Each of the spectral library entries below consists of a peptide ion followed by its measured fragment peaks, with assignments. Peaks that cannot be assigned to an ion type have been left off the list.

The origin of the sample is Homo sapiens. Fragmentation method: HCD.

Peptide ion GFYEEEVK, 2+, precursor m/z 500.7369
120.0811 | 69 = imm F
129.1025 | 7 = y1-18
130.0867 | 7 = y1-17
136.0759 | 56 = imm Y
147.1130 | 12 = y1
177.1024 | 100 = a2
205.0974 | 15 = b2
228.1707 | 2 = y2-18
241.0822 | 6 = internal EE-18
246.1815 | 20 = y2
259.0927 | 11 = internal EE
265.1186 | 11 = internal YE-28
293.1134 | 16 = internal YE
357.2138 | 6 = y3-18
358.1601 | 5 = internal EEV
370.1255 | 5 = internal EEE-18
375.2235 | 6 = y3
388.1356 | 9 = internal EEE
398.6909 | 7 = y6^2
422.1547 | 9 = internal YEE
486.2565 | 7 = y4-18
487.2021 | 2 = internal EEEV
491.7316 | 2 = parent-18^2
504.2670 | 23 = y4
551.1984 | 17 = internal YEEE
615.2990 | 10 = y5-18
633.3101 | 39 = y5
796.3730 | 86 = y6
Probability: 99%

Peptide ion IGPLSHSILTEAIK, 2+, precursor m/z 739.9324
110.0719 | 20 = imm H
129.1024 | 37 = y1-18
130.0865 | 21 = y1-17
147.1129 | 57 = y1
171.1127 | 13 = b2
260.1962 | 21 = y2
268.1654 | 30 = b3
331.2354 | 14 = y3
549.8058 | 15 = y10^2
561.3231 | 14 = y5
605.3396 | 12 = b6
610.3342 | 13 = b12^2
654.8801 | 87 = y12^2
674.4022 | 27 = y6
683.3892 | 100 = y13^2
692.3758 | 12 = b7
730.9243 | 21 = parent-18^2
805.4533 | 16 = b8
874.5256 | 43 = y8
918.5358 | 14 = b9
1011.5853 | 50 = y9
1098.6135 | 40 = y10
1148.6266 | 12 = b11
1211.6837 | 12 = y11
1219.6664 | 40 = b12
Probability: 99%